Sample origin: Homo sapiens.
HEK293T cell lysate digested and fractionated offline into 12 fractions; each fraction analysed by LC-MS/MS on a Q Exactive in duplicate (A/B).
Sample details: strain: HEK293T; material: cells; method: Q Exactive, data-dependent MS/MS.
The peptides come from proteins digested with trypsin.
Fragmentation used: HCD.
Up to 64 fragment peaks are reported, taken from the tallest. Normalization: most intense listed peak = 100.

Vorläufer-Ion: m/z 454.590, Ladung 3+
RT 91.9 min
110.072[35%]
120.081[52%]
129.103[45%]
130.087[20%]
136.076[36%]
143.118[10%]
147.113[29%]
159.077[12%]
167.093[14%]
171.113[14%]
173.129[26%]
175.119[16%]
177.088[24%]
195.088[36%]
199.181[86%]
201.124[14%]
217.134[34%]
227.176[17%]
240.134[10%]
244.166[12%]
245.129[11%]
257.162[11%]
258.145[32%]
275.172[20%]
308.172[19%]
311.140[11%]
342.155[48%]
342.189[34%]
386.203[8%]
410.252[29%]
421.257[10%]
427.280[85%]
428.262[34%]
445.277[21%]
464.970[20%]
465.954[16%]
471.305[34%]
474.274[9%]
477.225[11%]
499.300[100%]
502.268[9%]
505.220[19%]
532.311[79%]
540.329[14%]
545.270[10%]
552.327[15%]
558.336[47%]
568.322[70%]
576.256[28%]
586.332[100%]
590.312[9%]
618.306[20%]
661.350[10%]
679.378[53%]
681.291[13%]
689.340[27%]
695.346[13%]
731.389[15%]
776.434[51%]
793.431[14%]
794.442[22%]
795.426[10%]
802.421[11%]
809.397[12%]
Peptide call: RVATASPFSGLQK
Confidence: secure
PTMs: none; Formula: C60H100N18O18; Matched intensity: 52%; Cleavages seen: 8 of 12; Protein's organism: Homo sapiens; Observed mass: 1360.748 Da; Stretches of unproven order: R1-T4, G10-L11
Fragment ions: 499.300 -> b5, 586.332 -> b6, 532.311 -> y5, 568.322 -> b6-H2O, 679.378 -> y6, 120.081 -> F immonium, 776.434 -> y7, 558.336 -> a6, 129.103 -> y1-H2O, 428.262 -> b4, 217.134 -> int PF-CO, 471.305 -> a5, 258.145 -> y2-NH3, 147.113 -> y1, 410.252 -> b4-H2O, 445.277 -> y4, 130.087 -> y1-NH3, 275.172 -> y2, 171.113 -> int VA, 159.077 -> int AS, 245.129 -> int PF, 257.162 -> y2-H2O, 143.118 -> int VA-CO, 502.268 -> int PFSGL, 386.203 -> int SGLQ